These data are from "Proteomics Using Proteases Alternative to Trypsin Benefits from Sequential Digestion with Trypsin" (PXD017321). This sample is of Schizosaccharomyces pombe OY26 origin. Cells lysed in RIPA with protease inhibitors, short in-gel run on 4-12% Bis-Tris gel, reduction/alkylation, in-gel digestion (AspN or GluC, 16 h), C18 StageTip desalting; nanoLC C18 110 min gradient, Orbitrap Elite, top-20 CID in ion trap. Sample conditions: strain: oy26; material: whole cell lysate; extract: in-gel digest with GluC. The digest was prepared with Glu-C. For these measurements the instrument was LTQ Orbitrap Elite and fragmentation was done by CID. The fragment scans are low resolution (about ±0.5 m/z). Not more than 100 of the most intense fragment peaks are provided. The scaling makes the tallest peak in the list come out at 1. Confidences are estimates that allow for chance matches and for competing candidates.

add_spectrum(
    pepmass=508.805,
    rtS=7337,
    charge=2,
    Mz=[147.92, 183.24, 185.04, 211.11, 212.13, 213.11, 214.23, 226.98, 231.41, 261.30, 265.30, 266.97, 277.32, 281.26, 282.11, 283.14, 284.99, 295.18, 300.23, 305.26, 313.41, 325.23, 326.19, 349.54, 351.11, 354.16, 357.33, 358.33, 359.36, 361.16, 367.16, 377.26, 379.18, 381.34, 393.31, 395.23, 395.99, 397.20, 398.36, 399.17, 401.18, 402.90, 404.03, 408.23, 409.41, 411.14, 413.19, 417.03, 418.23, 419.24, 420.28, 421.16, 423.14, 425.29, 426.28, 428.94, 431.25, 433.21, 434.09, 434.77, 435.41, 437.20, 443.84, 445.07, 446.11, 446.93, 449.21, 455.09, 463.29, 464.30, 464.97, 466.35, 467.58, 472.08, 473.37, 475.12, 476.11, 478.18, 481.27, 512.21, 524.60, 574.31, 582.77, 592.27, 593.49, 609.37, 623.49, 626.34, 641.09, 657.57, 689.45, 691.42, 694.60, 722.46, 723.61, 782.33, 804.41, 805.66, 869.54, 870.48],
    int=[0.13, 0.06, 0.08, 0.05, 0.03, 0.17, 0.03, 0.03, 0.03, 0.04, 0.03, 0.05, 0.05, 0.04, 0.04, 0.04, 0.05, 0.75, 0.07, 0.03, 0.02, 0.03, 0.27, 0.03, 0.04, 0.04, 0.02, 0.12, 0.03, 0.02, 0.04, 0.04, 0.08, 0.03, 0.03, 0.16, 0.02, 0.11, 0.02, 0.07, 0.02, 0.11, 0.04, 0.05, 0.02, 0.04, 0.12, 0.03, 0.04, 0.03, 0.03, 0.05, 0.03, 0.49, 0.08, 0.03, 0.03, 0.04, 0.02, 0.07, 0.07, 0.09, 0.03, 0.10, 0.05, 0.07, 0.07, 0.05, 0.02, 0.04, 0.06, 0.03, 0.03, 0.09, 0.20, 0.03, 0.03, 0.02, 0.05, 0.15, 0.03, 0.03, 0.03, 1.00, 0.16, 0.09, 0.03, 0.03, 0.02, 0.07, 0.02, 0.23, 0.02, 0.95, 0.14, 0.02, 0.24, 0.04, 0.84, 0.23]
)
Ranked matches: {"VIIVSPLFE": "99%"}
Mods: none | Intensity explained: 59% | Bonds covered: 7 of 8 | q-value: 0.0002 | From protein: Uncharacterized bolA-like protein C8C9.11 (SPAC8C9.11, O14280) | Protein's organism: Schizosaccharomyces pombe
Annotated peaks: [(147.92, "y1"), (295.18, "y2"), (408.23, "y3"), (592.27, "y5"), (691.42, "y6"), (804.41, "y7"), (213.11, "b2"), (326.19, "b3"), (425.29, "b4"), (512.21, "b5"), (609.37, "b6"), (722.46, "b7"), (869.54, "b8"), (574.31, "y5-18"), (426.28, "b4 iso1"), (723.61, "b7 iso1"), (870.48, "b8 iso1")]